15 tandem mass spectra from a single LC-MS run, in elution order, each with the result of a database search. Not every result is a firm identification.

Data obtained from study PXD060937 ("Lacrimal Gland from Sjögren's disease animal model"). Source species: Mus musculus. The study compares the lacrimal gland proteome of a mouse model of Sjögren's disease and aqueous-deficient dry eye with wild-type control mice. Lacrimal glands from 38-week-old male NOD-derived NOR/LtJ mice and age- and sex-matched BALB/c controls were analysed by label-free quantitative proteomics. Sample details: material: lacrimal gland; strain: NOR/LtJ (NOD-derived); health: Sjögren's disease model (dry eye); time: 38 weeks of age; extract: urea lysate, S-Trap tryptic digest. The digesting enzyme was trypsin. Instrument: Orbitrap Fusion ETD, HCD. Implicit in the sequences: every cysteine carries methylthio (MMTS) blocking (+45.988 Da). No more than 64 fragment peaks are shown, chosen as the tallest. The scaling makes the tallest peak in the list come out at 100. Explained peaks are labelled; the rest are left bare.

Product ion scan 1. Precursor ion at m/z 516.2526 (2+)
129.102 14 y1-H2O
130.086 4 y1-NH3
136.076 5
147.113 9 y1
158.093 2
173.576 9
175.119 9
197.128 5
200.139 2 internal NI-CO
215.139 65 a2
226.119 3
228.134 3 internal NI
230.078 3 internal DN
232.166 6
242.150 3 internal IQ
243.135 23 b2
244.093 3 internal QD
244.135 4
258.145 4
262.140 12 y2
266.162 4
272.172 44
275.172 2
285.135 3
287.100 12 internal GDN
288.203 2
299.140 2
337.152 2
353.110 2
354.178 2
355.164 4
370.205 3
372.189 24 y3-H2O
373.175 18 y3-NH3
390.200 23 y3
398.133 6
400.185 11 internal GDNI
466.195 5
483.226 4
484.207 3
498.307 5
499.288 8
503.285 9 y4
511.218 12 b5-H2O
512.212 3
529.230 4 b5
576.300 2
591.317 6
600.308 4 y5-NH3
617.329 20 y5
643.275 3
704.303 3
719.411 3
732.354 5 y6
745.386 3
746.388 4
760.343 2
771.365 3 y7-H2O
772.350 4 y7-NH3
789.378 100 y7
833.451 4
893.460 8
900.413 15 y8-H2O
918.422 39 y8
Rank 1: LEGDNIQDK
Conf.: 0.99
Source protein: Staphylococcal nuclease domain-containing protein 1 (Snd1, Q78PY7)
Measured neutral mass: 1030.491 Da

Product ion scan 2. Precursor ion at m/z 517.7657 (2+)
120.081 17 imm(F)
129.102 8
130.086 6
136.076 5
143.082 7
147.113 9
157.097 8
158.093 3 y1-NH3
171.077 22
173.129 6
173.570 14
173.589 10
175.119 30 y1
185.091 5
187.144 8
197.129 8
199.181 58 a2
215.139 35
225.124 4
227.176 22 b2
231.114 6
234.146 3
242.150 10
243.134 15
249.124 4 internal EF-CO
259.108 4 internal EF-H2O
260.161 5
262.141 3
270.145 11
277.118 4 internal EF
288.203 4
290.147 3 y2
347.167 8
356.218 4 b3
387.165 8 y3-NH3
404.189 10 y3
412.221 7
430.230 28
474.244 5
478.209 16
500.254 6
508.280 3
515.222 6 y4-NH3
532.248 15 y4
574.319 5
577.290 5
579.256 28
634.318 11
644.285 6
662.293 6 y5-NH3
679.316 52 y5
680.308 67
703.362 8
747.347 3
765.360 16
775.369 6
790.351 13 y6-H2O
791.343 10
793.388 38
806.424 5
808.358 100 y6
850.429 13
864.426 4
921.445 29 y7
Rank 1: LLEFQNDR
Conf.: 0.99
Measured neutral mass: 1033.517 Da
Probable second peptide in the scan: ELLTTMGDR (2+), giving b2 243.13, y3 347.17, y4 478.21, y5 579.26, y6 680.31, y7 793.39

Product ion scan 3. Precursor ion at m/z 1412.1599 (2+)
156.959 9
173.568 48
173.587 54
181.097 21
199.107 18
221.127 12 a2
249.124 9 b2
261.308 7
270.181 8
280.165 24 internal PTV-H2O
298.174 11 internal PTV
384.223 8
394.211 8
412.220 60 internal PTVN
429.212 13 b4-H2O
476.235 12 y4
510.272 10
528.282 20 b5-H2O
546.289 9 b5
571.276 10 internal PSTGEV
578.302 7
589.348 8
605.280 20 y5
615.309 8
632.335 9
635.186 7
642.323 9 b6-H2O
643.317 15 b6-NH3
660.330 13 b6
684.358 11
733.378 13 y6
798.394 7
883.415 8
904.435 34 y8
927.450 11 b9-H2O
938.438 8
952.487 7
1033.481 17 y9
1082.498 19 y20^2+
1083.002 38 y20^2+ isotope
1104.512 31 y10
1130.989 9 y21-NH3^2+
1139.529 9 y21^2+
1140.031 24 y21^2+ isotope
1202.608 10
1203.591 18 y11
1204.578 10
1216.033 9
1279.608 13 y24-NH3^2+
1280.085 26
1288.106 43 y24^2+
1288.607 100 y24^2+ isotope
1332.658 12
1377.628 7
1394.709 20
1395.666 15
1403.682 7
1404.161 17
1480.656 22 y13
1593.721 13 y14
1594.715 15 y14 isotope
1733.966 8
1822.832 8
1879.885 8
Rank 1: TFPTVNPSTGEVICQVAEGNKEDVDK
Conf.: 0.90
Source protein: Aldehyde dehydrogenase, mitochondrial (Aldh2, P47738)
Measured neutral mass: 2822.305 Da

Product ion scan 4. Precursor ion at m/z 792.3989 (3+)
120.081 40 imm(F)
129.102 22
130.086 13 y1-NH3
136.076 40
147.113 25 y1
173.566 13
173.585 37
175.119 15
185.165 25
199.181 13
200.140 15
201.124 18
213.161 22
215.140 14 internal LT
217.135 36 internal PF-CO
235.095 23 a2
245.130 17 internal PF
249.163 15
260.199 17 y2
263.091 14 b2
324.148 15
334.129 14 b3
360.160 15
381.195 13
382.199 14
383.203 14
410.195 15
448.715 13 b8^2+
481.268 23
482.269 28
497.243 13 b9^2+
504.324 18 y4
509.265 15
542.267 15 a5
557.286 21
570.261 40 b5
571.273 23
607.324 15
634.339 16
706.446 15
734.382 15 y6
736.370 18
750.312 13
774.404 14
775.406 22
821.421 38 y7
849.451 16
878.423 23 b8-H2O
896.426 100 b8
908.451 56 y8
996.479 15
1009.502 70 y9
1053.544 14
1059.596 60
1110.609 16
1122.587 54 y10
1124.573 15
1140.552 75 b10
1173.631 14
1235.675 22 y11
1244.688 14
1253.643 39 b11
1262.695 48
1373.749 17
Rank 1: CIAVHPTQPFILTSSDDMLIK
Conf.: 0.99
Source protein: Coatomer subunit beta' (Copb2, O55029)
Measured neutral mass: 2374.175 Da

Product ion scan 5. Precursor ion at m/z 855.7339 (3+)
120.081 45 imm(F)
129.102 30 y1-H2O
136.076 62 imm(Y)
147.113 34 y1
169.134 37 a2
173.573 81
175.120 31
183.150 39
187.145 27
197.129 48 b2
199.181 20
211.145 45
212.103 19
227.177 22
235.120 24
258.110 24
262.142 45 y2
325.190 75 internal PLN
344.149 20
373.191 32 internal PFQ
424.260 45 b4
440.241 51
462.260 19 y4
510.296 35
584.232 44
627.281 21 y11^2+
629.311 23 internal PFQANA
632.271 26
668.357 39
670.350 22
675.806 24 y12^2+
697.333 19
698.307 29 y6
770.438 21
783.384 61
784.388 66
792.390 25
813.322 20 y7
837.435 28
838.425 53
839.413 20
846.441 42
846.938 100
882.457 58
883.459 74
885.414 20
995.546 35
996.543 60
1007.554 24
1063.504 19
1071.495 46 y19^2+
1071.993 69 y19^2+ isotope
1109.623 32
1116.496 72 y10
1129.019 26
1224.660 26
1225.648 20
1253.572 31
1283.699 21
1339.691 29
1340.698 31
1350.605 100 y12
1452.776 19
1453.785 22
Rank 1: VPLNPFQANAYPHGFVDCSSIDK
Conf.: 0.90
Source protein: Lactoperoxidase (Lpo, Q5SW46)
Measured neutral mass: 2564.180 Da

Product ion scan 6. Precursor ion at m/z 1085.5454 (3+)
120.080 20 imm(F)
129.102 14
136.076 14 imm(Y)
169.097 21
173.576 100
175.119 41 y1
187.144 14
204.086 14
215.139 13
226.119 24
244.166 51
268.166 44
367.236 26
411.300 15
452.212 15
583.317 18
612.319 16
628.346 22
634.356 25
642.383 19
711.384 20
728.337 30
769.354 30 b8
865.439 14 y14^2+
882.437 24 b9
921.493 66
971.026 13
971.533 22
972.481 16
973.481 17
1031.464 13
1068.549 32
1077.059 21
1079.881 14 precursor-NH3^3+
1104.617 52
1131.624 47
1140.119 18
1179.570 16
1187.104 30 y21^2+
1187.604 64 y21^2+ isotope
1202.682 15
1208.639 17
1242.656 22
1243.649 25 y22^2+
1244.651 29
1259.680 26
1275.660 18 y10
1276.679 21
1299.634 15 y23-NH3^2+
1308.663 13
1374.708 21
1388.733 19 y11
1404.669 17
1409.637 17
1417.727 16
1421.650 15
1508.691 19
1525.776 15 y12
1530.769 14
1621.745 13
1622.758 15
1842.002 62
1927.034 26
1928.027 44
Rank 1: SGTIGSHELPGAFEAAGFHLNEHLYSMIIR
Conf.: 0.60
Measured neutral mass: 3253.614 Da

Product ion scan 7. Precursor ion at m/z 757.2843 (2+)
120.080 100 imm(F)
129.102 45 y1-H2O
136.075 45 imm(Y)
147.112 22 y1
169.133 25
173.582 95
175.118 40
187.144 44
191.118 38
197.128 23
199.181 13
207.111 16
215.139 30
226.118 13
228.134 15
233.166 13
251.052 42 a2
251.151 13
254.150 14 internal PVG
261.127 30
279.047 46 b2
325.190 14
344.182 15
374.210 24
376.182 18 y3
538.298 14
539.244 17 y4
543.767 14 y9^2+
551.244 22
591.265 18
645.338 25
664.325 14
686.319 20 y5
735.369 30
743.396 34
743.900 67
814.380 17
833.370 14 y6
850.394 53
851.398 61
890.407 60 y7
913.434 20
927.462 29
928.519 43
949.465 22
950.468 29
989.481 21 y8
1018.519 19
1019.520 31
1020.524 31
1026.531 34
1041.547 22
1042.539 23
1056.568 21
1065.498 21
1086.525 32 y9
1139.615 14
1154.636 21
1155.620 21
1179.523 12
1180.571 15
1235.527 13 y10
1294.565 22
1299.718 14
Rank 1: CECPVGFFYNDK
Conf.: 0.99
Source protein: Fibrillin-1 (Fbn1, Q61554)
Measured neutral mass: 1512.554 Da

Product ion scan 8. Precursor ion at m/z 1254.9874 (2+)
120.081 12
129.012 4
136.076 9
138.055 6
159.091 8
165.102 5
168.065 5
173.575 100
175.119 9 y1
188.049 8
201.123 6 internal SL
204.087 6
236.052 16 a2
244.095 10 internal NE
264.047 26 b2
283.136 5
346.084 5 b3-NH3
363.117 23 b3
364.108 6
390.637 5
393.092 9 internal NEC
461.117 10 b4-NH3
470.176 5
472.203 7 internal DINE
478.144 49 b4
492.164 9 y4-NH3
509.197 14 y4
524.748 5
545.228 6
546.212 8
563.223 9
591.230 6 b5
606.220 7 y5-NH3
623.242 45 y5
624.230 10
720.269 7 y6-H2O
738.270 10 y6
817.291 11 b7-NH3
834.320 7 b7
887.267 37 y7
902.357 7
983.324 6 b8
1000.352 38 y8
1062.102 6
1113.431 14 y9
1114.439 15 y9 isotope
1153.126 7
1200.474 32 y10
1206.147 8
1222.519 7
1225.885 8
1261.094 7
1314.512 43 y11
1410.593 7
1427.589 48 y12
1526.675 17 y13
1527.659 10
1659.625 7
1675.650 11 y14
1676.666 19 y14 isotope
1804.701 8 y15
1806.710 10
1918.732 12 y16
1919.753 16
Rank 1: NCVDINECVLNSLLCDNGQCR
Conf.: 0.99
Source protein: Fibrillin-1 (Fbn1, Q61554)
Measured neutral mass: 2507.960 Da

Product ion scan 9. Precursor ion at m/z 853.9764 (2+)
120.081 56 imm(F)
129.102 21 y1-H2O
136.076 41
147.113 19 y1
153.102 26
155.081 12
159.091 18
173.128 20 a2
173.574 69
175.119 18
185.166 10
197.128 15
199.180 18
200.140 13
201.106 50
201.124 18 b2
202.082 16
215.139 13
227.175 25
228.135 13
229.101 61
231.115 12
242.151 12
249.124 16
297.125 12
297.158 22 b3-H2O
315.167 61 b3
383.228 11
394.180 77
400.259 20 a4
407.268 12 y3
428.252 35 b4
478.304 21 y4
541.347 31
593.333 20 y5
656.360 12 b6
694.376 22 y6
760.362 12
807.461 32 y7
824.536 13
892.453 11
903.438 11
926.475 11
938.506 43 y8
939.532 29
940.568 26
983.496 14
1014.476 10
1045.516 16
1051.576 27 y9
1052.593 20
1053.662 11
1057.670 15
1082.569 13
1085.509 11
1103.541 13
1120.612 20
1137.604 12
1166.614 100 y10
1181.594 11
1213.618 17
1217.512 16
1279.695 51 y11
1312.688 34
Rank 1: ISNLIDIMITDAFLK
Conf.: 0.99
Source protein: Deoxynucleoside triphosphate triphosphohydrolase SAMHD1 (Samhd1, Q60710)
Measured neutral mass: 1705.938 Da

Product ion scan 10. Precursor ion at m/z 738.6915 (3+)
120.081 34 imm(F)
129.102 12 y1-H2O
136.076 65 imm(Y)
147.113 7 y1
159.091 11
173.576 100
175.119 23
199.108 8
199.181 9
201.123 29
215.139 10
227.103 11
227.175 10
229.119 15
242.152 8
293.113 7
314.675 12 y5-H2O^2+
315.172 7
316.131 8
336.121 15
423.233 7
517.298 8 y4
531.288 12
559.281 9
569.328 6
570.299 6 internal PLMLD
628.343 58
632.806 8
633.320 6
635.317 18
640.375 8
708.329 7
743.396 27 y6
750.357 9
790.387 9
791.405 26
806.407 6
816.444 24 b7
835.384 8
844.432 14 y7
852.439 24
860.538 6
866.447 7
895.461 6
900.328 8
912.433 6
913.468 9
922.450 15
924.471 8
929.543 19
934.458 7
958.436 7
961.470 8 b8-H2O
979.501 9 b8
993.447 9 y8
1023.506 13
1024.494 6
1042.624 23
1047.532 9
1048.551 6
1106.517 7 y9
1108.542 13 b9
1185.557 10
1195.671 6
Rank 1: FPLMLDVYELCTPELQEK
Conf.: 0.90
Source protein: Ubiquitin carboxyl-terminal hydrolase 14 (Usp14, Q9JMA1)
Measured neutral mass: 2213.053 Da
Probable second peptide in the scan: DLYANTVLSGGTTMYPGIADR (3+), giving y1 175.12, b2 229.12, y5 531.29, y6 628.34, y7 791.41, y8 922.45

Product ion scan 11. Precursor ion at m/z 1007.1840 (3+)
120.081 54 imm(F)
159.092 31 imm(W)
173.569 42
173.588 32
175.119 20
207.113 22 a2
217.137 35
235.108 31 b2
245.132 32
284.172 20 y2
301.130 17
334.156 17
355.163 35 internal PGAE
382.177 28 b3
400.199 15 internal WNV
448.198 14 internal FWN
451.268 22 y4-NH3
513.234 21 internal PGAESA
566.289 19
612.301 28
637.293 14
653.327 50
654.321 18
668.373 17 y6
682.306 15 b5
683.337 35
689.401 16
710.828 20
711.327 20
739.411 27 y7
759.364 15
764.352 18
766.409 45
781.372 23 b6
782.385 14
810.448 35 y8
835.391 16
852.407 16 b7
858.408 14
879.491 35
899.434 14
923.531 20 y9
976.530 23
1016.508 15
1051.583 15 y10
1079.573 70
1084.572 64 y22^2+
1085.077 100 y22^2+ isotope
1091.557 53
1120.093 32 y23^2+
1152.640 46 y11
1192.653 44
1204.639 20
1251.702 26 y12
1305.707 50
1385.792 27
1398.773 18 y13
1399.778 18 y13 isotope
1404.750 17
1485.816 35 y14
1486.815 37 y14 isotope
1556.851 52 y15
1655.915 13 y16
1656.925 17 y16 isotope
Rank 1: SFFWNVAPGAESAVASFVTQLAAAEALHK
Conf.: 0.99
Source protein: Nicastrin (Ncstn, P57716)
Measured neutral mass: 3018.530 Da

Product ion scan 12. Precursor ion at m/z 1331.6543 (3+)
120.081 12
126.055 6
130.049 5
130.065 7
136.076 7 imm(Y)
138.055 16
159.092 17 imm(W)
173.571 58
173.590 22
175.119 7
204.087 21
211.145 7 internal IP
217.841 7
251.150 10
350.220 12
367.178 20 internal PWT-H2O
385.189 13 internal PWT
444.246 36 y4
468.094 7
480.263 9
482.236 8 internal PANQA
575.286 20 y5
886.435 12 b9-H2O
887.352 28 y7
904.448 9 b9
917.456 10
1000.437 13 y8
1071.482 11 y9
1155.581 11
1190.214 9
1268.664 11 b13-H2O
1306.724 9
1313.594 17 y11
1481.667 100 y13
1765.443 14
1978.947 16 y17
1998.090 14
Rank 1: LESLTDASSPVSVLVWTTQPWTIPANQAICYMPEAK
Conf.: 0.60
Measured neutral mass: 3991.941 Da

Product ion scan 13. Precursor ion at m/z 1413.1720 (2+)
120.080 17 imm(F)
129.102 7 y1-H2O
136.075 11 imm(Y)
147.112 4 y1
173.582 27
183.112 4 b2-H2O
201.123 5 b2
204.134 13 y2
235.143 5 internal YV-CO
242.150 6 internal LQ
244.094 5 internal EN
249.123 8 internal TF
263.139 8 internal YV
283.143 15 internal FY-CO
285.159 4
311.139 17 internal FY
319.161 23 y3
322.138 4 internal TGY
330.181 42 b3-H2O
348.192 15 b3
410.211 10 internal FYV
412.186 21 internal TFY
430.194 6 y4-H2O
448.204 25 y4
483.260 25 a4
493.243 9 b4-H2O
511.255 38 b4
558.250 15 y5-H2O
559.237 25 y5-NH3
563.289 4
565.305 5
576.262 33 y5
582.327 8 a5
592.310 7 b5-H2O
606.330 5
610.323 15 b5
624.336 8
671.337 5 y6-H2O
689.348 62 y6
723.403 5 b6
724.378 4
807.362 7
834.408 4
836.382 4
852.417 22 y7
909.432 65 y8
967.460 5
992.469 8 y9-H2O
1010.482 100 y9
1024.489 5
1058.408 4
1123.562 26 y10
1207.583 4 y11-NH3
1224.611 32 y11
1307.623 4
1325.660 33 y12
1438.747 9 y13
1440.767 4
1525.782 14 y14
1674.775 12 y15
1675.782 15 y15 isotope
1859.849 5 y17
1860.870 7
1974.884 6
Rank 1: VTFYVLENGQCSLTTITGYLQEDGK
Conf.: 0.99
Source protein: Predicted gene 5938 (Gm5938, A2AEN9)
Measured neutral mass: 2824.329 Da

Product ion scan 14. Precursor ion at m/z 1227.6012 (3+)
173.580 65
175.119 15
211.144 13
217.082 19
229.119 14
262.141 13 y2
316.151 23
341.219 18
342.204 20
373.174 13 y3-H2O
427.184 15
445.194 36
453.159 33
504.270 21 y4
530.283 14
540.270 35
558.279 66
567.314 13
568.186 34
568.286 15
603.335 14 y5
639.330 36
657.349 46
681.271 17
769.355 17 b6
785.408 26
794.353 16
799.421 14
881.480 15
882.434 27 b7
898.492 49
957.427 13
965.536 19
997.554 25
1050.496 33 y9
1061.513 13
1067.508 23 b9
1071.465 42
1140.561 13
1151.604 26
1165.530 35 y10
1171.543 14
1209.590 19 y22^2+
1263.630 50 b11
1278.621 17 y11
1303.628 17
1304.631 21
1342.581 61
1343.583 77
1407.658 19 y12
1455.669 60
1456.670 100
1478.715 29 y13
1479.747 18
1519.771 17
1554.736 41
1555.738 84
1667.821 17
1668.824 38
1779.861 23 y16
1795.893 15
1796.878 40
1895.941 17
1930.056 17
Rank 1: MM(ox)FPVFLGQPVPPEMLASTLAELDGCLQVLEDK
Conf.: 0.80
Lower-ranked matches: M(ox)MFPVFLGQPVPPEMLASTLAELDGCLQVLEDK, 0.05
These differ only in where the modification sits.
Measured neutral mass: 3679.782 Da
Probable second peptide in the scan: SEVELVQLVIDGVNYLIDCER (2+), giving y1 175.12, b2 217.08, b3 316.15, b4 445.19, y3 453.16, b5 558.28, y4 568.19, b6 657.35, y5 681.27, b7 785.41, y6 794.35, b8 898.49, y7 957.43, y8 1071.47, y11 1342.58, y12 1455.67, y13 1554.74, y14 1667.82, y15 1795.89

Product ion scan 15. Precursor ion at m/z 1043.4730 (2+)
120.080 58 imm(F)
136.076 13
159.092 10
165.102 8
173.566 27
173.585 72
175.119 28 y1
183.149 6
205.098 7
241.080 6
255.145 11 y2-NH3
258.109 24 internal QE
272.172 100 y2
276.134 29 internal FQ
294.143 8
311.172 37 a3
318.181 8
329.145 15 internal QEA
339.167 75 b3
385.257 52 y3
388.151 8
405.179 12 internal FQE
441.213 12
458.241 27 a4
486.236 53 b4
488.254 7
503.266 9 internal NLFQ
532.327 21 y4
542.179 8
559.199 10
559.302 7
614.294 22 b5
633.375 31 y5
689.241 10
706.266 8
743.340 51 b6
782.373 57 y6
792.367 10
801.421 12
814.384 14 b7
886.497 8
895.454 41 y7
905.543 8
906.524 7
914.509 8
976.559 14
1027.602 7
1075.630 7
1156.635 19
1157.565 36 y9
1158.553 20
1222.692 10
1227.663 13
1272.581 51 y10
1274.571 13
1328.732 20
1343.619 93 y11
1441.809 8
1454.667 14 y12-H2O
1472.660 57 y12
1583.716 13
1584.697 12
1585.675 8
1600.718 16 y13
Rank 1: (pyro)-QNLFQEADDFLCTFLPR
Conf.: 0.99
Source protein: Proteasome activator complex subunit 2 (Psme2, P97372)
Measured neutral mass: 2084.931 Da